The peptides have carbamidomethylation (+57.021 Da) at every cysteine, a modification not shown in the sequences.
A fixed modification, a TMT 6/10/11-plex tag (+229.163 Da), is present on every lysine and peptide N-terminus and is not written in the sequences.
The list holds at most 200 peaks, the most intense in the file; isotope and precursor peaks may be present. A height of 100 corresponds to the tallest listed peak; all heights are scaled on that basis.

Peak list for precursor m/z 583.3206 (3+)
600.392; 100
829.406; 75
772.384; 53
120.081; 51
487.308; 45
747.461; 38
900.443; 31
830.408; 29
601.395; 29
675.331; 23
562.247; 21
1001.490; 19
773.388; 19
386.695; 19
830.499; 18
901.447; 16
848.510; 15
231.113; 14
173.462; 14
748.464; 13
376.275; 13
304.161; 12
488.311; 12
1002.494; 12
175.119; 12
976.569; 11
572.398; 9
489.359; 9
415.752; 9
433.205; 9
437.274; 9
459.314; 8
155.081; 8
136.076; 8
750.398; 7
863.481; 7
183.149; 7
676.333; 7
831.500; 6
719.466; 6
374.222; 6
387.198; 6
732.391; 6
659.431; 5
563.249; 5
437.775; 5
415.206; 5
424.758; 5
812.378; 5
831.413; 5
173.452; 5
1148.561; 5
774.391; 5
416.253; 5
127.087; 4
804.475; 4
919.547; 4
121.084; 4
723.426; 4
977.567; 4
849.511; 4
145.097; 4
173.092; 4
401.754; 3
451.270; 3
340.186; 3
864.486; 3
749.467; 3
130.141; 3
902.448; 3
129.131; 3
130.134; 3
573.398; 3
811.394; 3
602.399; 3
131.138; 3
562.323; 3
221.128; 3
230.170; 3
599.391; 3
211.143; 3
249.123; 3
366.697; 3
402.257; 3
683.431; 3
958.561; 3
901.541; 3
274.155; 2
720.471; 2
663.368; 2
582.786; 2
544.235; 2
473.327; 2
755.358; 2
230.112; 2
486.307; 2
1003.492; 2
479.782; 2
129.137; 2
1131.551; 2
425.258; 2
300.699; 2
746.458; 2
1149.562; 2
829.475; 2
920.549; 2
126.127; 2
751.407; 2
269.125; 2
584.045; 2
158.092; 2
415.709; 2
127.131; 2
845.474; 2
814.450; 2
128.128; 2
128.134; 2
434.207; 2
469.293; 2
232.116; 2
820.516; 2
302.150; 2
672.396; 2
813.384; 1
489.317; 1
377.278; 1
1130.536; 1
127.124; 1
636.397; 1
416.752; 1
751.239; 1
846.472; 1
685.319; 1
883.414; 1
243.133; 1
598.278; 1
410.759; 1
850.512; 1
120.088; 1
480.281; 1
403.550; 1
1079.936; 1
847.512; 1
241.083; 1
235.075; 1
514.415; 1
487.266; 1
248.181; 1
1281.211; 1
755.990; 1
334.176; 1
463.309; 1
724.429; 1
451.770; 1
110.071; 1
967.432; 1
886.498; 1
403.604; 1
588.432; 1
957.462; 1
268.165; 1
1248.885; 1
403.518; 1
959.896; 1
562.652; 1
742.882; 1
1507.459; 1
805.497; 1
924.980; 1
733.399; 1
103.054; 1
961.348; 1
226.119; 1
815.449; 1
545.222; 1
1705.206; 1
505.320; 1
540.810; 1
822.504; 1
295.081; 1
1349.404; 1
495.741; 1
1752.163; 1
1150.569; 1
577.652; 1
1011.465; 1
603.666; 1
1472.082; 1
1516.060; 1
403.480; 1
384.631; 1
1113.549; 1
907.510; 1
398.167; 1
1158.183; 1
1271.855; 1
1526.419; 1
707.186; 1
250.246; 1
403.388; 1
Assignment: GSLLFTAGPLEEER [99%]
PTMs: only the fixed ones | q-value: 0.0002 | Protein match: Biliverdin reductase A (BLVRA, P53004) | Taxon: Homo sapiens | Measured neutral mass: 1746.940 Da | Order taken from the database: G1-S2
Fragment annotation: Imm-F (120.081), Imm-F isotope (121.084), reporter ion (126.127), internal-GP-CO (127.087), reporter ion (127.124), reporter ion (127.131), reporter ion (128.128), reporter ion (128.134), reporter ion (129.131), reporter ion (129.137), reporter ion (130.134), reporter ion (130.141), reporter ion (131.138), internal-TA-CO (145.097), internal-GP (155.081), y1-NH3 (158.092), internal-TA (173.092), y1 (175.119), internal-PL-CO (183.149), internal-PL (211.143), internal-FT-CO (221.128), internal-AGP (226.119), internal-TAG (230.112), intact tag (230.170), internal-FT-H2O (231.113), internal-FT-H2O isotope (232.116), internal-LE (243.133), internal-FT (249.123), internal-GPL (268.165), y2 (304.161), internal-PLE (340.186), b2 (374.222), y6++ (386.695), y6++ isotope (387.198), y7++ (415.206), y7++ isotope (415.709), y3 (433.205), y3 isotope (434.207), a3 (459.314), b3-H2O (469.293), b3 (487.308), b3 isotope (488.311), b3 2nd isotope (489.317), y4-H2O (544.235), y4-NH3 (545.222), y4 (562.247), y4 isotope (563.249), a4 (572.398), a4 isotope (573.398), b4 (600.392), b4 isotope (601.395), b4 2nd isotope (602.399), y5 (675.331), y5 isotope (676.333), a5 (719.466), a5 isotope (720.471), b5 (747.461), b5 isotope (748.464), b5 2nd isotope (749.467), y6-NH3 (755.358), y6 (772.384), y6 isotope (773.388), y6 2nd isotope (774.391), y7-H2O (811.394), y7-NH3 (812.378), y7-NH3 isotope (813.384), a6 (820.516), y7 (829.406), y7 isotope (830.408), b6-H2O (830.499), y7 2nd isotope (831.413), b6-H2O isotope (831.500), b6 (848.510), b6 isotope (849.511), b6 2nd isotope (850.512), y8-NH3 (883.414), y8 (900.443), y8 isotope (901.447), b7-H2O (901.541), y8 2nd isotope (902.448), b7 (919.547), b7 isotope (920.549), b8-H2O (958.561), b8 (976.569), b8 isotope (977.567), y9 (1001.490), y9 isotope (1002.494), y9 2nd isotope (1003.492), y10 (1148.561), y10 isotope (1149.562), y10 2nd isotope (1150.569)
Apparently also in the isolation window: NFATSLYSM[Oxidation]IK [z=3] - y1 (376.275), y2 (489.359), b3 (562.323), y3 (636.397), b4 (663.368), y4 (723.426), b5 (750.398), b6 (863.481)

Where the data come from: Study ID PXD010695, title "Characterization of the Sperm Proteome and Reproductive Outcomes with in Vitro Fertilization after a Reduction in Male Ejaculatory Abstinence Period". Taxon: Homo sapiens. Recorded for this sample: material: sperm from semen; clinical group: normal. Proteolysis: trypsin. For these measurements the instrument was Orbitrap Fusion and fragmentation was done by HCD.